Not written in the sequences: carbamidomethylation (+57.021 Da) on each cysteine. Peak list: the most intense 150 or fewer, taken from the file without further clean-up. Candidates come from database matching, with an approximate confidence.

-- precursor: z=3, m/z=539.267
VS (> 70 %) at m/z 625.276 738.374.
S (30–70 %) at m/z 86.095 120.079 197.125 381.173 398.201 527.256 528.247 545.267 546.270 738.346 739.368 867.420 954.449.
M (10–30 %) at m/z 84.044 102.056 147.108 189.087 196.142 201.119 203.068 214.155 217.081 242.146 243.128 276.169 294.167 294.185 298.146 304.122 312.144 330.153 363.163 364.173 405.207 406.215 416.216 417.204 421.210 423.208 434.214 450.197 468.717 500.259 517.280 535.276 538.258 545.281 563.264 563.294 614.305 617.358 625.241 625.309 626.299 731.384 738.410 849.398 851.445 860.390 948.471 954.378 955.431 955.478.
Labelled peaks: 294.185: y2 | 625.276: y5 | 738.374: y6 | 867.420: y7 | 434.214: y7^2+ | 954.449: y8 | 527.256: y9^2+ | 242.146: b2 | 416.216: b4 | 563.294: b5 | 405.207: y3-H2O | 849.398: y7-H2O | 468.717: y8-H2O^2+ | 398.201: b4-H2O | 545.267: b5-H2O | 731.384: b7-H2O | 214.155: a2 | 203.068: SD internal | 417.204: SEIS internal | 421.210: SSFV internal | 84.044: imm E-H2O | 86.095: imm L/I | 102.056: imm E | 120.079: imm F
Proposed sequence: QISSFVSEISDEFK
Probability: 99%
Mods: none; Backbone bonds with an ion: 8 of 13; Source protein: Coatomer subunit gamma-2 (COPG2, Q9UBF2); Location: 363-376

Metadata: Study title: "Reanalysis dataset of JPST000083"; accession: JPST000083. organism=Homo sapiens. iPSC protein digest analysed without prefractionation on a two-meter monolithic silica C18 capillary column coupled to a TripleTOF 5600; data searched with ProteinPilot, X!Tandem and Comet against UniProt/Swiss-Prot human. The sample: strain: 414C2 induced pluripotent stem cell line; material: cells. Peptides were produced with trypsin as the protease. Mass spectrometer: TripleTOF 5600.